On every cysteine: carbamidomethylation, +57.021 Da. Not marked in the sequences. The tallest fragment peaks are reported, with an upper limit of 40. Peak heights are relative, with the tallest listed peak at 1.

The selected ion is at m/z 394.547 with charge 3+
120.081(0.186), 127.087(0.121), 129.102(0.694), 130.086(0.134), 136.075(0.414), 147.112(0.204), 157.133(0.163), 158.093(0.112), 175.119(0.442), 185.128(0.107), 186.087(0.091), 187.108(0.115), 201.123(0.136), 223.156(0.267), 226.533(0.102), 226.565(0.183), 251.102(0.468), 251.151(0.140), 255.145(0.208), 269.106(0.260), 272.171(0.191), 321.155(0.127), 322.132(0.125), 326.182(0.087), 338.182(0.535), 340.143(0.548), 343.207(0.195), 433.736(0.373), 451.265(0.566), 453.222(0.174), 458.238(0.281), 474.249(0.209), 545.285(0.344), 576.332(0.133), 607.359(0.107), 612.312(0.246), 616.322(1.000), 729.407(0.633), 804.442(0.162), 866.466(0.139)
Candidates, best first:
  IAMHIAAMAPR [confident]
Modifications: none; Theoretical neutral mass: 1180.6209 Da; Share of listed intensity explained: 52%; Bonds covered: 9 of 10; Protein match: Elongation factor Ts (tsf, H9UB54); Residues: 97-107
Matched peaks: 616.322 (y6) | 729.407 (y7) | 340.143 (internal AMH) | 175.119 (y1) | 433.736 (y8++) | 545.285 (y5) | 223.156 (internal HI-CO) | 269.106 (internal MH) | 474.249 (y4) | 255.145 (y2-NH3) | 343.207 (y3) | 272.171 (y2) | 453.222 (b4) | 157.133 (a2) | 251.151 (internal HI) | 866.466 (y8) | 158.093 (y1-NH3) | 185.128 (b2) | 326.182 (y3-NH3)

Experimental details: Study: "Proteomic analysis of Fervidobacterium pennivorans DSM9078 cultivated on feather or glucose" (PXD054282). Species: Fervidobacterium pennivorans DSM 9078. Conditions of this sample: strain: DSM 9078; genome: CP003260. The peptides result from digestion with trypsin. MS instrument: Orbitrap Exploris 480.